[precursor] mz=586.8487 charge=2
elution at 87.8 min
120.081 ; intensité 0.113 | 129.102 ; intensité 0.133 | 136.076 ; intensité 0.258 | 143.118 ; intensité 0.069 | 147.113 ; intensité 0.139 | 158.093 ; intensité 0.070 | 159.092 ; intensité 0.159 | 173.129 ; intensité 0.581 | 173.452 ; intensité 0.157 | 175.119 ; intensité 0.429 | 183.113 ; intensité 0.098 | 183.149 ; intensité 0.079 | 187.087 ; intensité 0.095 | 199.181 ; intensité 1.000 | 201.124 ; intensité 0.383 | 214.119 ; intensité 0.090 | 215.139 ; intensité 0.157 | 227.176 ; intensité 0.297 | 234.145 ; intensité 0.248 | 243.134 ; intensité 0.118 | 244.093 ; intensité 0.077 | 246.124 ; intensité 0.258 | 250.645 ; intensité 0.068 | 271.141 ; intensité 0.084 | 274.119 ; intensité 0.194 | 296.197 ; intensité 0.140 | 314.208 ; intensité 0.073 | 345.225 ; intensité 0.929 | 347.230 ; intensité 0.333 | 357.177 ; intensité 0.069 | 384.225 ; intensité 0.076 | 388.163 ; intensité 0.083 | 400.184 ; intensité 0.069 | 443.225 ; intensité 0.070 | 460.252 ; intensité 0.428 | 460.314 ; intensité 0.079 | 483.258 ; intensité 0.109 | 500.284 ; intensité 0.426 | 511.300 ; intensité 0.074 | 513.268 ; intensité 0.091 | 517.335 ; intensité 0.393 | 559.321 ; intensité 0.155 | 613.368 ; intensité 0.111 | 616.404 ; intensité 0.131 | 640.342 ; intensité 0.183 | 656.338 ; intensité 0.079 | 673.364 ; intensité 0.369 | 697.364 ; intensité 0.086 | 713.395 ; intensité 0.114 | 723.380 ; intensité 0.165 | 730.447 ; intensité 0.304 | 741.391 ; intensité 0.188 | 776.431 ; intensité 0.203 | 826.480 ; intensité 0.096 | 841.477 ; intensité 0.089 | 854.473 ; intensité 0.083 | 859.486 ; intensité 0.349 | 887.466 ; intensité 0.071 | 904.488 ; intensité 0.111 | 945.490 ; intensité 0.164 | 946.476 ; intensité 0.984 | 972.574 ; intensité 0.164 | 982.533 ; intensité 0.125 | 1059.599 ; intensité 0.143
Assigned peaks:
  147.113 y1+
  234.145 y2+
  347.230 y3+
  460.314 y4+
  517.335 y5+
  616.404 y6+
  730.447 y7+
  859.486 y8+
  972.574 y9+
  1059.599 y10+
  201.124 b2+
  314.208 b3+
  129.102 y1-H2O+
  841.477 y8-H2O+
  183.113 b2-H2O+
  296.197 b3-H2O+
  173.129 a2+
  271.141 int(NVG)
  357.177 int(IEN)
  384.225 int(NVGI)
  400.184 int(ENVG)
Likeliest peptide: LSIENVGILSK
Posterior probability: 99%
PTMs: none; Elemental formula: C52H93N13O17; Precursor mass error: +1.4 ppm; Bond coverage: 10 of 10; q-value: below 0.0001; Species: Fusobacterium nucleatum
Likely interfering peptide: LISWNVNGIR (2+, m/z 586.33): y1+ 175.119, b2+ 227.176, y3+ 345.225, b4+ 500.284, b6+ 713.395, y8+ 945.490

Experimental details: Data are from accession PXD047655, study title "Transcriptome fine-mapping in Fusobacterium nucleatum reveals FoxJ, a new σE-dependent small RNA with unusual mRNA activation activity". Sample origin: Fusobacterium nucleatum subsp. nucleatum ATCC 23726. Recorded for this sample: strain: ATCC 23726; material: cells; genome: NZ_CP028109.1. The digestion used trypsin. Instrument = Orbitrap Fusion; fragmentation = HCD.